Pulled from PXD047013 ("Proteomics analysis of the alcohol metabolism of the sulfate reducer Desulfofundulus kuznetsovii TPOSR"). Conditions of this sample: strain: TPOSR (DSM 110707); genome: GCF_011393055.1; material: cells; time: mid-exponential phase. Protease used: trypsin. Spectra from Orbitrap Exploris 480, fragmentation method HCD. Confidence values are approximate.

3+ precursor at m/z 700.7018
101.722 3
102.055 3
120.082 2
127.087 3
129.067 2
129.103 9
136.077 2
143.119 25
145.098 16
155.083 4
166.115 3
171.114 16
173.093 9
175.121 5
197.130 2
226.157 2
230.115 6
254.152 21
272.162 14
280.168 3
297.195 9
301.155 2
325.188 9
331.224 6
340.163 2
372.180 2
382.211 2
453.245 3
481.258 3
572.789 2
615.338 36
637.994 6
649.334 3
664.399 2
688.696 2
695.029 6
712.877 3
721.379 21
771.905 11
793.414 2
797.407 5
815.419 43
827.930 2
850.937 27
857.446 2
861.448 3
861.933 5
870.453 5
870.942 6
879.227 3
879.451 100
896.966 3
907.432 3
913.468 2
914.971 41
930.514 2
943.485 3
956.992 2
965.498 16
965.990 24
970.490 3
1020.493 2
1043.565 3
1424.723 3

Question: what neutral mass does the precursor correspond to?
It is 2099.084 Da, since (m/z − 1.00728) × 3 gives that value.

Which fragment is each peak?
175.121	y_1
331.224	y_2
166.115	y_2 2+
280.168	y_4 2+
930.514	y_7
615.338	y_9 2+
721.379	y_11 2+
771.905	y_12 2+
815.419	y_13 2+
850.937	y_14 2+
879.451	y_15 2+
914.971	y_16 2+
965.498	y_17 2+
171.114	b_2
272.162	b_3
913.468	y_7-NH3
1424.723	y_11-NH3
712.877	y_11-NH3 2+
870.453	y_15-H2O 2+
870.942	y_15-NH3 2+
956.992	y_17-NH3 2+
254.152	b_3-H2O
325.188	b_4-H2O
382.211	b_5-H2O
453.245	b_6-H2O
143.119	a_2
695.029	prec-NH3 3+
129.067	internal AG
145.098	internal TA-CO
155.083	internal TA-H2O
173.093	internal TA
230.115	internal TAG
372.180	internal IEE
102.055	Imm-E

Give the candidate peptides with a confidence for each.
GLTAGASTPDWIIEEVERR
Posterior probability: 0.99

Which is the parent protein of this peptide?
4-hydroxy-3-methylbut-2-enyl diphosphate reductase (ispH, A0A6N7INT3, Desulfofundulus thermobenzoicus), residues 256 to 274; number of other genes with the same peptide: 1.

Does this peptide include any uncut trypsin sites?
Uncut after R18; total 1.

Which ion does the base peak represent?
m/z 879.451 is assigned as y_15 2+, that is, the last 15 residues (GASTPDWIIEEVERR), charge 2+.

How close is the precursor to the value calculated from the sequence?
The m/z should be 700.6955 in theory, so the error is +9.0 ppm.